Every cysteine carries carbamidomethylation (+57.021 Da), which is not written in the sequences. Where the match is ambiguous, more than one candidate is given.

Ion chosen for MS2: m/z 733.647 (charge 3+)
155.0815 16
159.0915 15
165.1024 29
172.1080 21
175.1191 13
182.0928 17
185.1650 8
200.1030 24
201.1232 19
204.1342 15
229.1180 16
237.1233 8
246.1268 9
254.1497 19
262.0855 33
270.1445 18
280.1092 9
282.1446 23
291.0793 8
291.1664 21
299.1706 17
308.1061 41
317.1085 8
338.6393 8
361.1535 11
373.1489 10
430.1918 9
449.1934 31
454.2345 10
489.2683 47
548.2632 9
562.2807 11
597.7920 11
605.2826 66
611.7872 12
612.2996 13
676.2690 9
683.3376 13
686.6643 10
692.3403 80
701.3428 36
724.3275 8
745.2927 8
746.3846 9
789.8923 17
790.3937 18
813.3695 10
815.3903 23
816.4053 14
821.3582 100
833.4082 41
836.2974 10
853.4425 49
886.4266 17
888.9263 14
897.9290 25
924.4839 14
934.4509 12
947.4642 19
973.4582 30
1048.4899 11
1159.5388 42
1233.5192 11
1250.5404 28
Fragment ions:
- 175.1191: y_1 +R
- 449.1934: y_3 +CN
- 548.2632: y_4 +V
- 605.2826: y_5 +G
- 821.3582: y_7 +SE
- 934.4509: y_8 +L
- 1048.4899: y_9 +N
- 1250.5404: y_11 +SD
- 262.0855: b_2 +TC
- 361.1535: b_3 +V
- 676.2690: b_6 +SNN
- 836.2974: b_7 +C
- 1233.5192: y_11-NH3
- 317.1085: internal SDN
- 430.1918: internal ISDN
Call: TCVSNNCISDNLSEGVCNR
Assignment confidence: 99%
Formula: C83H139N29O35S3; Monoisotopic mass: 2197.9151 Da; Intensity explained: 27%; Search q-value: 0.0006; Protein match: Tenascin-like protein (GL50803_008687, A8BWN3); Location: 206-224; Protein's organism: Giardia intestinalis; Neutral mass: 2197.919 Da; Peptide ends: one end was not made by the enzyme; Stretches of unproven order: T1-C2, S4-N6, S9-D10, S13-E14, C17-N18

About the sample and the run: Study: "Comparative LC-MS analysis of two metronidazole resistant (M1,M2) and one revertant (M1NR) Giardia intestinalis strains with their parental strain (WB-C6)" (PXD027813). Sample origin: Giardia lamblia ATCC 50803. Recorded for this sample: material: trophozoite cells; medium: TYI-S-33; strain: WB-C6; genotype: parental, metronidazole sensitive. Digestion of the proteins employed trypsin. Instrument: Q Exactive Plus (fragmentation by HCD).